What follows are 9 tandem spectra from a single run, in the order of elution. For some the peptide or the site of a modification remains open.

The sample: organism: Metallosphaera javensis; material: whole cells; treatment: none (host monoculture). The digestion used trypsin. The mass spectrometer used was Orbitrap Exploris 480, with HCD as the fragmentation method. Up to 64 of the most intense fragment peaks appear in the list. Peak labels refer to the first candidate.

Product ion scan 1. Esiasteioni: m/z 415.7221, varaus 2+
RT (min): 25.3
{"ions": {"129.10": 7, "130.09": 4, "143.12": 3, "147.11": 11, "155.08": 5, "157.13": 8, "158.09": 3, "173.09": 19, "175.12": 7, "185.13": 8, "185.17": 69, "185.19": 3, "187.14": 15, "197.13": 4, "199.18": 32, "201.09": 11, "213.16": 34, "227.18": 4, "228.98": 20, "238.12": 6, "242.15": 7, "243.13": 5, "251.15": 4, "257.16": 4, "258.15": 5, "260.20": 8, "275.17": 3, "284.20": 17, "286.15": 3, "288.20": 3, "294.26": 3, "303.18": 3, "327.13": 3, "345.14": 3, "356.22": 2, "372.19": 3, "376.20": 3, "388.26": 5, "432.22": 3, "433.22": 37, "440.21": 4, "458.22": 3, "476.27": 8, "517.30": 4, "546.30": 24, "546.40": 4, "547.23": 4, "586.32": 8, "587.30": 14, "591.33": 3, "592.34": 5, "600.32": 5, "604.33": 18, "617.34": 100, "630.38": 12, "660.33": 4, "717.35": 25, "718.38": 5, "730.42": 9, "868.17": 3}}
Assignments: 175.12 = y1+ +R, 303.18 = y3+ +AG, 432.22 = y4+ +E, 660.33 = y6+ +ID, 717.35 = y7+ +G, 284.20 = b3+ +IGI, 158.09 = y1-NH3+, 286.15 = y3-NH3+, 143.12 = a2+
First choice: IGIDEAGR
ID confidence: probable

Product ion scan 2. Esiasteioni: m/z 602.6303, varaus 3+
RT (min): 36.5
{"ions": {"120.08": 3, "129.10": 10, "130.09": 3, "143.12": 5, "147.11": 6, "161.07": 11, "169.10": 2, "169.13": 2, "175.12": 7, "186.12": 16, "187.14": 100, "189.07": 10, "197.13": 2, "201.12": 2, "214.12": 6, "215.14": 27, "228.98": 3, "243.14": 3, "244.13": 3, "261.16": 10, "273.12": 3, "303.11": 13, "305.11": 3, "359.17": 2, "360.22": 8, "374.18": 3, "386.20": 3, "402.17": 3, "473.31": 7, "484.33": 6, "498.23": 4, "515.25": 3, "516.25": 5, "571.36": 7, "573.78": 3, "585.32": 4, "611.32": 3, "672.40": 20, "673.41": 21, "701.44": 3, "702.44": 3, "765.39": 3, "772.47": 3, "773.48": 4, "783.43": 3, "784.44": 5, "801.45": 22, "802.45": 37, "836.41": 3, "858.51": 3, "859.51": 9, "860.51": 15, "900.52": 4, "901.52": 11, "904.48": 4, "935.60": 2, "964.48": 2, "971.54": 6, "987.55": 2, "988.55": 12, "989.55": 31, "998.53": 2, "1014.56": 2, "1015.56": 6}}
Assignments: nothing assigned
First choice: not identified

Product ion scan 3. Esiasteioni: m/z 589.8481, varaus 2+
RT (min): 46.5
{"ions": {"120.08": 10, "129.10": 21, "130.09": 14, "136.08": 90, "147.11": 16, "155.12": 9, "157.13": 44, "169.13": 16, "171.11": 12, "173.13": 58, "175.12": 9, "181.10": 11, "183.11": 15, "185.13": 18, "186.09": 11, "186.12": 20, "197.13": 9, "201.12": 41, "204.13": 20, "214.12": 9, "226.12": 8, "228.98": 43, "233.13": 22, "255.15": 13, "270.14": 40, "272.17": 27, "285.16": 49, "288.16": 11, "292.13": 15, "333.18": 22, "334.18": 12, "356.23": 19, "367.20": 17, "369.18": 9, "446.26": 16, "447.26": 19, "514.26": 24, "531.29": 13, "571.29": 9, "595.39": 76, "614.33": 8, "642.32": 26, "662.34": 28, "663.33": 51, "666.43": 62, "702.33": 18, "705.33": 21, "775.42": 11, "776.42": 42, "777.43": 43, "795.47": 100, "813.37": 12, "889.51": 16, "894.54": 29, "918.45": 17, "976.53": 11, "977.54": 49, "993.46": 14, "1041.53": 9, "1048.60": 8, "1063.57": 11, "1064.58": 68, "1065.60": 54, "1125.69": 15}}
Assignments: 175.12 = y1+ +R, 272.17 = y2+ +P, 595.39 = y5+ +PLI, 666.43 = y6+ +A, 795.47 = y7+ +E, 894.54 = y8+ +V, 1065.60 = y10+ +GN, 171.11 = b2+ +IG, 285.16 = b3+ +N, 255.15 = y2-NH3+, 367.20 = b4-NH3+, 776.42 = b8-H2O+, 889.51 = b9-H2O+
First choice: IGNVEAPLIPR
ID confidence: confident

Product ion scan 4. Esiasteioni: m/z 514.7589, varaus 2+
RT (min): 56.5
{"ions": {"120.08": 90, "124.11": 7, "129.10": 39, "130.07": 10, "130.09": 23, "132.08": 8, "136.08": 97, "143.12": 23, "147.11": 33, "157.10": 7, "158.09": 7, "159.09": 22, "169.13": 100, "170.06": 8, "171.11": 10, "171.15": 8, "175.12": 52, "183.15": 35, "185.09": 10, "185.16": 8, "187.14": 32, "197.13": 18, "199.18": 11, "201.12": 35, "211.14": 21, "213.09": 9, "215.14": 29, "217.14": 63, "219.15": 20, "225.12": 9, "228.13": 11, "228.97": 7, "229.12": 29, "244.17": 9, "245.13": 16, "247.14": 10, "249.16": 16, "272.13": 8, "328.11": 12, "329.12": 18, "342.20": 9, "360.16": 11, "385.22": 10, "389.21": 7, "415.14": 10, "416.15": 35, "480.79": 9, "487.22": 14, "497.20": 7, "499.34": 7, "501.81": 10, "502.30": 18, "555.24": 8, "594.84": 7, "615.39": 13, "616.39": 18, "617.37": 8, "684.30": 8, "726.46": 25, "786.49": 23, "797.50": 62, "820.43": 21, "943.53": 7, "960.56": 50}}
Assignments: nothing assigned
First choice: no confident match

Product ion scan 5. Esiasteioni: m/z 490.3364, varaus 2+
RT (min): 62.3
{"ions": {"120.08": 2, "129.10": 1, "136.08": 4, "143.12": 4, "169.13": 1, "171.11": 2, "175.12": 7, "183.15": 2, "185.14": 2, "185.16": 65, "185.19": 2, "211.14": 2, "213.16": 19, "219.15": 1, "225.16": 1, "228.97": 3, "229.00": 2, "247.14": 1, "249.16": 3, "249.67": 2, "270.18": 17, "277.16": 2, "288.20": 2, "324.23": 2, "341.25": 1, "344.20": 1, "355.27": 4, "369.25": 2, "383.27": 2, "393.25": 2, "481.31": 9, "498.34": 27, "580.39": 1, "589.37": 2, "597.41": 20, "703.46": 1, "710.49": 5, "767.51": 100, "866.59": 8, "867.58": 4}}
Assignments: 175.12 = y1+ +R, 288.20 = y2+ +L, 498.34 = y4+ +PL, 249.67 = y4++, 597.41 = y5+ +V, 710.49 = y6+ +I, 767.51 = y7+ +G, 866.59 = y8+ +V, 213.16 = b2+ +LV, 270.18 = b3+ +G, 383.27 = b4+ +I, 481.31 = y4-NH3+, 580.39 = y5-NH3+, 185.16 = a2+, 355.27 = a4+, 143.12 = internal GI-CO, 171.11 = internal GI, 183.15 = internal PL-CO, 211.14 = internal PL, 324.23 = internal PLL, 369.25 = internal VGIV
First choice: LVGIVPLLR
ID confidence: confident

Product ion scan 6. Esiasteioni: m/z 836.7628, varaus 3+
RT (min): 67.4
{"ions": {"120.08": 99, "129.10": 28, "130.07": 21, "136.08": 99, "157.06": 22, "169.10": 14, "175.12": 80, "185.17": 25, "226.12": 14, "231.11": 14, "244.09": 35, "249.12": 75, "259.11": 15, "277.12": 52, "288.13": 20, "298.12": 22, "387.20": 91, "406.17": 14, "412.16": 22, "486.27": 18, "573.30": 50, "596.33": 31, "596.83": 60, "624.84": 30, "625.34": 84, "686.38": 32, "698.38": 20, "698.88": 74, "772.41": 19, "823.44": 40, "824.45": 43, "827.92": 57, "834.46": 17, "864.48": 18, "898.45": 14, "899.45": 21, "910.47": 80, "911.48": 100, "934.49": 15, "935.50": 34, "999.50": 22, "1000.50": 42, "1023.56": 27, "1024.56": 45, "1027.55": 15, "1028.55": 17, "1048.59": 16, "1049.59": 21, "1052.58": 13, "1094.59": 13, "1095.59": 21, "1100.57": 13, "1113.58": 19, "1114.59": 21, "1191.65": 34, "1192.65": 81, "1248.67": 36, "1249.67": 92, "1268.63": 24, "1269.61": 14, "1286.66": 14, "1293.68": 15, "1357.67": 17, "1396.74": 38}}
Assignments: nothing assigned
First choice: unassigned

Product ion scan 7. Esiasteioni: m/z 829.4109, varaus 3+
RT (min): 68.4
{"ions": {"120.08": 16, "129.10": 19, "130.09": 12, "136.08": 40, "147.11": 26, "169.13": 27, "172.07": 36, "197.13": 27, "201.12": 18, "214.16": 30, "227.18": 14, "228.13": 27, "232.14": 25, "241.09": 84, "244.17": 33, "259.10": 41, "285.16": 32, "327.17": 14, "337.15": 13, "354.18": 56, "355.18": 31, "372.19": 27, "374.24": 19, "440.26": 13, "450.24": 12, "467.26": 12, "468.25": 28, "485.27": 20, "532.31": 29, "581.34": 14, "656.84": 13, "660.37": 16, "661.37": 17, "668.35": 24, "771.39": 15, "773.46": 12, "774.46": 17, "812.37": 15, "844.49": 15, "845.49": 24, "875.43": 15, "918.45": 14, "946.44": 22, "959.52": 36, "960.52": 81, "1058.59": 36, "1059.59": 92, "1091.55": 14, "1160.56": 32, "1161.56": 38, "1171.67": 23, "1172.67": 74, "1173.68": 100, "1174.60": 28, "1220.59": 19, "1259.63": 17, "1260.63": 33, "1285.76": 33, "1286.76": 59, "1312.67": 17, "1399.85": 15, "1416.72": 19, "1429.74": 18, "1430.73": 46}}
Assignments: 147.11 = y1+ +K, 1312.67 = y11+, 656.84 = y11++, 668.35 = b6+, 946.44 = b8+ +YD, 129.10 = y1-H2O+, 130.09 = y1-NH3+, 1161.56 = b20-H2O++, 918.45 = a8+, 120.08 = imm F, 136.08 = imm Y
First choice: HVFGNLYDIDPEDLNNEQLLK
ID confidence: possible

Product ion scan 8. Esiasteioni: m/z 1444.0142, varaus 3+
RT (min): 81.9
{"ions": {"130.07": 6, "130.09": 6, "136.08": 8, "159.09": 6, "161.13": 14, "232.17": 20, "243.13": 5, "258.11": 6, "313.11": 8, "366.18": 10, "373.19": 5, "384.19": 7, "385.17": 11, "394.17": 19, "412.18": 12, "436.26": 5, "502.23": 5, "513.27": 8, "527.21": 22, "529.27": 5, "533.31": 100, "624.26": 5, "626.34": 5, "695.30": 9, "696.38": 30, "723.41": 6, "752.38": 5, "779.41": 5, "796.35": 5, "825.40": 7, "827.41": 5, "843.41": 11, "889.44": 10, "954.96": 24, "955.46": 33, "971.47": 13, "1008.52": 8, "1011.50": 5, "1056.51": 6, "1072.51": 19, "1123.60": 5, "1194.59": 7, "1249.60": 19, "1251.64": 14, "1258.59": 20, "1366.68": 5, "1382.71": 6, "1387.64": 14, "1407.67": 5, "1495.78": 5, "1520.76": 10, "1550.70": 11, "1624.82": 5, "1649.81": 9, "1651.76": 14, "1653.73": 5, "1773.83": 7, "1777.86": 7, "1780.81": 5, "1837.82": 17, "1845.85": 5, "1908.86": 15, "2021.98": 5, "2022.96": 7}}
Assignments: nothing assigned
First choice: unidentified

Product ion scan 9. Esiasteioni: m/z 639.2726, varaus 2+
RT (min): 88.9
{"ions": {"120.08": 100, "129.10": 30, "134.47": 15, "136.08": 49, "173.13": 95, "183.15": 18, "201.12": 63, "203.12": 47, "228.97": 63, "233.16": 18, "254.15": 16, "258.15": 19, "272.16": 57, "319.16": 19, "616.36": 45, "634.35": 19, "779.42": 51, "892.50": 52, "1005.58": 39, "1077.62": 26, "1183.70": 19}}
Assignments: nothing assigned
First choice: none found